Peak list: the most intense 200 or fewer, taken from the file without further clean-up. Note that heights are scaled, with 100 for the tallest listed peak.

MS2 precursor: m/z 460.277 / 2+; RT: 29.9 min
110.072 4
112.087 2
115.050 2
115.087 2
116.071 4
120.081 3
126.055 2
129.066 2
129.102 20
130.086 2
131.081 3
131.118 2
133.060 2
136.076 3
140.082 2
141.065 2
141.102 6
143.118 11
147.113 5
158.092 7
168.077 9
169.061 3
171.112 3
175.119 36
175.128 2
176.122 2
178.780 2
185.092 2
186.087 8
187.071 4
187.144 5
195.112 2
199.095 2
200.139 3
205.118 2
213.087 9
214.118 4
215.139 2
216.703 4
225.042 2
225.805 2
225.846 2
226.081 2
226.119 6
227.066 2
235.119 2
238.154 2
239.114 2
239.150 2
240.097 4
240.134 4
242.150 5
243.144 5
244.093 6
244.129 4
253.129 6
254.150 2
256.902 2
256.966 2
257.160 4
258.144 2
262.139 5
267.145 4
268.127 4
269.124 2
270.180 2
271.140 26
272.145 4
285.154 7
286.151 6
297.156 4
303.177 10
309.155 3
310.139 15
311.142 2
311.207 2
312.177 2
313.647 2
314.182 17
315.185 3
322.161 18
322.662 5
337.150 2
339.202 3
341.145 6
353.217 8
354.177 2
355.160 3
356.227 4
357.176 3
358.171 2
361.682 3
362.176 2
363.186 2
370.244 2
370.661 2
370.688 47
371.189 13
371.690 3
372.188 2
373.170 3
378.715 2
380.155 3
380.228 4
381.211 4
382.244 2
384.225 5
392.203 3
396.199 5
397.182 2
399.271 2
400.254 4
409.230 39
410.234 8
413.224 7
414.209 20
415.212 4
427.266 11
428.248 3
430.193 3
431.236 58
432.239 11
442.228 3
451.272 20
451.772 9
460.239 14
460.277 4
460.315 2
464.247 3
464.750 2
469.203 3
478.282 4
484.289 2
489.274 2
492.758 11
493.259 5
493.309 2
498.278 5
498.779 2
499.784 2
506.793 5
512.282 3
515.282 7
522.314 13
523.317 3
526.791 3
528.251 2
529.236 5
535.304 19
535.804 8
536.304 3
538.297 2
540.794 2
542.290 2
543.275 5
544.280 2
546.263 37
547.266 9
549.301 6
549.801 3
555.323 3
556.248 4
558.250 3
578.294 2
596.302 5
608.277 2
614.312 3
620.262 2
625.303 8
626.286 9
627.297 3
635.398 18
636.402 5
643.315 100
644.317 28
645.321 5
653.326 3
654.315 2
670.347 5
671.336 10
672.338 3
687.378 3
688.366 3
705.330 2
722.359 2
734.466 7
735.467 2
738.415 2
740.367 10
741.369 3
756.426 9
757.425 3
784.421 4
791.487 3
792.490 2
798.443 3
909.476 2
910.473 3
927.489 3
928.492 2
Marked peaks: 409.23 y3, 175.12 y1, 451.27 prec-H2O++, 635.40 y5, 522.31 y4, 451.77 prec-H2O++ 13C, 168.08 b2-H2O, 186.09 b2, 410.23 y3 13C, 285.15 b3, 734.47 y6, 158.09 a2, 636.40 y5 13C, 460.28 prec++, 257.16 a3, 381.21 b4-NH3, 380.23 b4-H2O, 268.13 b3-NH3, 267.15 b3-H2O, 110.07 immonium H, 791.49 y7, 392.20 y3-NH3, 169.06 b2-NH3, 523.32 y4 13C, 112.09 immonium R-NH3, 312.18 y2, 735.47 y6 13C, 493.31 b5-H2O, 176.12 y1 13C, 792.49 y7 13C, 270.18 GVL internal
Plausible peptides:
1. QGVLLPHR, probability 99%
PTMs: none
Formula: C41H70N14O10
Matched intensity: 20%
Bonds covered: 7 of 7
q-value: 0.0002
From protein: 40S ribosomal protein S6 (A0A0F7SYU1)
Order taken from the database: none

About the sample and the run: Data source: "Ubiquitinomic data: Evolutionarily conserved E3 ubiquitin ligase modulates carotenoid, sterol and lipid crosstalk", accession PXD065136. Organism of origin: Phaffia rhodozyma. Conditions of this sample: strain: CBS 6938; material: cells; time: 12 h culture; extract: K-ε-GG ubiquitin remnant peptide enrichment. Proteins were subjected to digestion with trypsin. Acquisition details: instrument Q Exactive HF-X, fragmentation HCD.